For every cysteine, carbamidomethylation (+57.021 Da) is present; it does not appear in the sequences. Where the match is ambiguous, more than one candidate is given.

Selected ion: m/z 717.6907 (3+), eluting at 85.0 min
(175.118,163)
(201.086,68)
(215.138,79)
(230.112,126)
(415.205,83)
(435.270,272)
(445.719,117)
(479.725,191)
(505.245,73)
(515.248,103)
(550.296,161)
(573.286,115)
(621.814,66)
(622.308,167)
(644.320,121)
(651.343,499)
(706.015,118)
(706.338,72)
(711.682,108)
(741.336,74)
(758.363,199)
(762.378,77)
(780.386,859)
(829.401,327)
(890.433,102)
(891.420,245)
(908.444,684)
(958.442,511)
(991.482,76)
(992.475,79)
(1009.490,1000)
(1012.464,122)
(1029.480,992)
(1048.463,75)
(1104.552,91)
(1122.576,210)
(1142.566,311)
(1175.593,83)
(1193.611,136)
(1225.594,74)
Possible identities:
- KSDLEANAEALTQETDFLR, confident
Mods: none
Calculated monoisotopic mass: 2150.0491 Da
Error: +0.5 ppm
Bond coverage: 13 of 18
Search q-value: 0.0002
Measured neutral mass: 2150.050 Da
Peak assignments:
1009.490  y8
1029.480  b10
780.386  y6
908.444  y7
958.442  b9
651.343  y5
829.401  b8
1142.566  b11
435.270  y3
891.420  y7-NH3
1122.576  y9
758.363  b7
479.725  b9++
622.308  b12++
175.118  y1
550.296  y4
1193.611  y10
230.112  int. TQ
1012.464  b10-NH3
644.320  b6
445.719  y7-H2O++
573.286  b5
711.682  p-H2O+++
515.248  b10++
890.433  y7-H2O
1175.593  y10-H2O
415.205  b8++
215.138  int. LT
762.378  y6-H2O
991.482  y8-H2O
1225.594  b12-H2O
741.336  b7-NH3
505.245  y8++
201.086  int. EA

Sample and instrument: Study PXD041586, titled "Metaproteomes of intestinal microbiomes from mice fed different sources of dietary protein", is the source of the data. Fecal pellets bead-beaten in SDT buffer, FASP with trypsin digestion; 600 ng peptides on 75 cm C18 EASY-Spray column, 140-min gradient, Q Exactive HF data-dependent acquisition; spectral counting. Sample details: strain: C57BL/6J; material: feces; treatment: 20% casein protein diet. Digestion: trypsin. Note that the data were acquired on Q Exactive HF with HCD fragmentation.